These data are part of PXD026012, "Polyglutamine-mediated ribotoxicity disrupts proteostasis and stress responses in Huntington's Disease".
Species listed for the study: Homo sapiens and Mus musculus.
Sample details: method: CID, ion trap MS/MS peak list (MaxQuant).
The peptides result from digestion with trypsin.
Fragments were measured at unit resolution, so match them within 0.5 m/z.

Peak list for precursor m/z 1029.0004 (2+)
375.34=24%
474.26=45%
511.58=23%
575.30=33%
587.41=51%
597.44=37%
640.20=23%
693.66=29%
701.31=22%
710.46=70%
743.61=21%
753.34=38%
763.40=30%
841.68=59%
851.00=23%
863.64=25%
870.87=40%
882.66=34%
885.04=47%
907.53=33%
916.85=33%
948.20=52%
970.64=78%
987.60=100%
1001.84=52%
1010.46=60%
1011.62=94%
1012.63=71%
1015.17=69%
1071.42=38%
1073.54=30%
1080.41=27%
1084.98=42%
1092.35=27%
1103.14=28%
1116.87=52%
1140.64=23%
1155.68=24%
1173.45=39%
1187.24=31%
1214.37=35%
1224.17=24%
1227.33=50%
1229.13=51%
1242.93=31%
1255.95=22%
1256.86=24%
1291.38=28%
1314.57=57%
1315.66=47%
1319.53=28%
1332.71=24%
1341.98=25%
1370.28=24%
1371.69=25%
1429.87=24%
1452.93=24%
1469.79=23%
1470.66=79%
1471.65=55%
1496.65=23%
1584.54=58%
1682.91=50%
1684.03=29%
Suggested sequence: [+43.0058]-DGVFLYFEDNAGVIVNNK, 0.40; something unlisted, 0.60
Neutral mass: 2055.986 Da
Explained peaks: y3 = 375.34, y4 = 474.26, y5 = 587.41, y7 = 743.61, y12 = 1319.53, b5 = 575.30, b11 = 1314.57, b12 = 1371.69, b13 = 1470.66, b15 = 1682.91, b11 iso1 = 1315.66, b13 iso1 = 1471.65, b15 iso1 = 1684.03